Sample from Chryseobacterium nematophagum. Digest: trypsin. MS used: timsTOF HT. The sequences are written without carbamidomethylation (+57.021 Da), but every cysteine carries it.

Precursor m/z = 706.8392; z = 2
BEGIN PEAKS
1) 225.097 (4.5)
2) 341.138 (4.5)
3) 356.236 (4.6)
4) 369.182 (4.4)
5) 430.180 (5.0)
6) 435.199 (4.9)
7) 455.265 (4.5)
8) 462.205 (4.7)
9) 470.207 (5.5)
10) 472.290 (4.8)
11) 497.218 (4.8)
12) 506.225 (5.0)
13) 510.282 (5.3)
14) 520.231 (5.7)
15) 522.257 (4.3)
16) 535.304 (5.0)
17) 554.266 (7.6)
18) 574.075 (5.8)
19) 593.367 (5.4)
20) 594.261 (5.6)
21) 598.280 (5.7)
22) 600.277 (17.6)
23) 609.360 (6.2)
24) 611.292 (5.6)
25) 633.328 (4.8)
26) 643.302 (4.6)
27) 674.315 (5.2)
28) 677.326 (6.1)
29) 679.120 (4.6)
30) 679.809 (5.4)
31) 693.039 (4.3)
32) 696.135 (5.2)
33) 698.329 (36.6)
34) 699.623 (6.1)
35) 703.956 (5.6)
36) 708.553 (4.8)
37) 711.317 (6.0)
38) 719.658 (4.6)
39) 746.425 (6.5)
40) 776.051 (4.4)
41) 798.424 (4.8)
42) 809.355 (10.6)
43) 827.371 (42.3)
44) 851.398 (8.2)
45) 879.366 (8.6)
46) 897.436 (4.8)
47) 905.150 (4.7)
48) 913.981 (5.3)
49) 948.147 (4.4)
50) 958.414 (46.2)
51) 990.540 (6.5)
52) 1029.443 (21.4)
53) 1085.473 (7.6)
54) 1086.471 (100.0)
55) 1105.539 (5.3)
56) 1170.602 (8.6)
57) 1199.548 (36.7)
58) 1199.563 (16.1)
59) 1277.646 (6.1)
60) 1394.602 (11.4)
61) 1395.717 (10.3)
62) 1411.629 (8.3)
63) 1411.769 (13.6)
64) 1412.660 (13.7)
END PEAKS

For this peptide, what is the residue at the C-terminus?
R = arginine.

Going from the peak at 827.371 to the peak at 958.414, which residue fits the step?
The gap comes to 131.043. The residue that fits is methionine (M), residue mass 131.040.

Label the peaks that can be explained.
m/z 698.329: y5+
m/z 827.371: y6+ +E
m/z 958.414: y7+ +M
m/z 1029.443: y8+ +A
m/z 1086.471: y9+ +G
m/z 1199.548: y10+ +L
m/z 600.277: y10++
m/z 455.265: b6+
m/z 809.355: y6-H2O+
m/z 506.225: y8-H2O++
m/z 1412.660: precursor+

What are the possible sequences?
GGVLGAMETMYQR, probability 0.99

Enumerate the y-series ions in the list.
y5, y6, y7, y8, y9 and y10.

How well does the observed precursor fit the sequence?
Theoretical m/z = 706.8367, thus error = +3.6 ppm.

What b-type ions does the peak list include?
b6.

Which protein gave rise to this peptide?
Fused isobutyryl-CoA mutase (icmF, A0A3M7L633), residues 988 to 1000.